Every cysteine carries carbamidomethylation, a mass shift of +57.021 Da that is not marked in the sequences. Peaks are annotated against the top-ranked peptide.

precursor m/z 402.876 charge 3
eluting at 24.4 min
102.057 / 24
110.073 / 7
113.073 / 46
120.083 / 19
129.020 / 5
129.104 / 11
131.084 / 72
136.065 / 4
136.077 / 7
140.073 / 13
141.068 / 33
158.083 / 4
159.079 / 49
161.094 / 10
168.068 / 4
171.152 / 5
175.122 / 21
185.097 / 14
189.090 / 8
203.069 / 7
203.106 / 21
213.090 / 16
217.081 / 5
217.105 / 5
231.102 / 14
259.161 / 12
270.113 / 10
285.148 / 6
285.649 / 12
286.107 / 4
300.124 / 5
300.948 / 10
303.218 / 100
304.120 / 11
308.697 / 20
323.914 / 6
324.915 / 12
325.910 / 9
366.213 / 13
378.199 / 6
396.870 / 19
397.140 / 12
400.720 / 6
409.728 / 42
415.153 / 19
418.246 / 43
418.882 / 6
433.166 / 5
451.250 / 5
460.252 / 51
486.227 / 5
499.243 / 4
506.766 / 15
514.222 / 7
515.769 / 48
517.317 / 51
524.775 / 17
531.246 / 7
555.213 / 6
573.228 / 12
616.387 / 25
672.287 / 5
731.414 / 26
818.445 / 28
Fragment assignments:
ion	m/z
y2	303.218
a2	131.084
y8(2+)	460.252
y4	517.317
b2	159.079
y9-18(2+)	515.769
y3	418.246
y7(2+)	409.728
b2-18	141.068
y7	818.445
y6	731.414
y5	616.387
immonium E	102.057
y1	175.122
internal TE-28	203.106
y5(2+)	308.697
prec-18(3+)	396.870
y9(2+)	524.775
internal TE-18	213.090
internal TE	231.102
y6(2+)	366.213
y4(2+)	259.161
b6-18	573.228
internal TSD	304.120
b3-18	270.113
internal TS-28	161.094
internal TS	189.090
internal SD	203.069
y7-18(2+)	400.720
b7-18	672.287
y8-18(2+)	451.250
internal TSD-18	286.107
Ranking:
1) GTETSDVVDKR, 0.99
Matched intensity: 73%
Cleavages seen: 9 of 10
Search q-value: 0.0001
Protein match: Guanylate kinase (gmk, A0A1D2LYA5)
Location: 139-149
Taxon: Brochothrix thermosphacta
Order taken from the database: G1-T2

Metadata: Digestion protease: trypsin. These are HCD spectra acquired on Q Exactive HF-X.